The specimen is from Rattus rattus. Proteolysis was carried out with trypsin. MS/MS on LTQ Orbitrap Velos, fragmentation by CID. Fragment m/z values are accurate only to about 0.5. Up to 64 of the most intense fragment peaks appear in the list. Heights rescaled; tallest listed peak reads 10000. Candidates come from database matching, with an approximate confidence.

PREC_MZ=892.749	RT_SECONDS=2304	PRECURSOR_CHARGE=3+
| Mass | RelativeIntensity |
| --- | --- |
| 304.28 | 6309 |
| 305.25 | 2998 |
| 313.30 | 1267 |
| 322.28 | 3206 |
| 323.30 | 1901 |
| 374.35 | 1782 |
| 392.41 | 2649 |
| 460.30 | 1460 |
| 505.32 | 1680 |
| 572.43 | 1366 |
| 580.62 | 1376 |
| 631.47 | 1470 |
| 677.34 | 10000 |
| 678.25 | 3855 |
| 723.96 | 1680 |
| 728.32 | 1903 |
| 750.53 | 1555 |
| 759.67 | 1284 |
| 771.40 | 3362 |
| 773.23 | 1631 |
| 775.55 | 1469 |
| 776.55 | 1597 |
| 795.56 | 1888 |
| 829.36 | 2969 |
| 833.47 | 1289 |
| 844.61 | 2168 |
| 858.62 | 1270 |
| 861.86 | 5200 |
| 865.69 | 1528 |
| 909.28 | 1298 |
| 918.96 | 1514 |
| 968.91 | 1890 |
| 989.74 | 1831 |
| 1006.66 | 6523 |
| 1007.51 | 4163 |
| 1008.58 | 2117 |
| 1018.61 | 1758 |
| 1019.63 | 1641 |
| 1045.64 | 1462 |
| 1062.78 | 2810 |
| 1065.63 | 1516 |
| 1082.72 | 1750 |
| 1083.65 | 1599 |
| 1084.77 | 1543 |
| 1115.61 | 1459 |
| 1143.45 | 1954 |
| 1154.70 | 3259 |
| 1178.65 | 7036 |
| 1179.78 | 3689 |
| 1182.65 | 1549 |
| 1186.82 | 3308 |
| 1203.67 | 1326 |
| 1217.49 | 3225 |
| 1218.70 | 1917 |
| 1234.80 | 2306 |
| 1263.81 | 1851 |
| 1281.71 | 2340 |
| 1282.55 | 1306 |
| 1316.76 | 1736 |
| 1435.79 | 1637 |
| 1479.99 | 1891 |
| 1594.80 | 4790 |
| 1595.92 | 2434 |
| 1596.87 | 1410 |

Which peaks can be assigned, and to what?
| m/z | ion |
|---|---|
| 304.28 | y2 |
| 392.41 | b1 |
| 460.30 | y3 |
| 505.32 | b2 |
| 572.43 | y4-NH3 |
| 631.47 | b10-H2O 2+ |
| 677.34 | b4 |
| 678.25 | b4 13C |
| 776.55 | b5 |
| 1006.66 | b7 |
| 1007.51 | b7 13C |
| 1045.64 | b8-H2O |
| 1065.63 | y8-NH3 |
| 1082.72 | y8 |
| 1143.45 | y20 2+ |
| 1178.65 | b9 |
| 1179.78 | b9 13C |
| 1594.80 | b13 |
| 1595.92 | b13 13C |

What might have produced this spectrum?
1. [+304.2054]-SLGDVDDGDTVTDFM[+15.9949]AQERER (prob. 0.99)

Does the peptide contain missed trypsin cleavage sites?
Yes, 1: after R19.